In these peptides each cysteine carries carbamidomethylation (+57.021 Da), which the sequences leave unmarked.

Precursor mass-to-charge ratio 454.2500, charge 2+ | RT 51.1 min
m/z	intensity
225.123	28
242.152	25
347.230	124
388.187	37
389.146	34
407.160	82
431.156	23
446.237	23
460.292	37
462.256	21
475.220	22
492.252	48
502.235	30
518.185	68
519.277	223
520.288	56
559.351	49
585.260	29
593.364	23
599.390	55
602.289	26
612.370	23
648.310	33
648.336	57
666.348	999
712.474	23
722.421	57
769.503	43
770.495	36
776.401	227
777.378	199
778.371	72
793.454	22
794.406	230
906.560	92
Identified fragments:
  347.230 y(3) +SLK
  462.256 y(4) +D
  519.277 y(5) +G
  666.348 y(6) +F
  794.406 y(7) +Q
  242.152 b(2) +LQ
  446.237 b(4) +FG
  648.310 b(6) +DS
  648.336 y(6)-H2O
  776.401 y(7)-H2O
  777.378 y(7)-NH3
  225.123 b(2)-NH3
  407.160 int(FGDS)
Likeliest peptide: LQFGDSLK (almost certain)
Explained intensity: 71%; Bond coverage: 6 of 7; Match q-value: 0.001; Termini: one end was not made by the enzyme; Stretches of unproven order: L7-K8

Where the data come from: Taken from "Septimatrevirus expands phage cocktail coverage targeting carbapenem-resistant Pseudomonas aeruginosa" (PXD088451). Digestion enzyme: trypsin. Instrument of acquisition: timsTOF HT.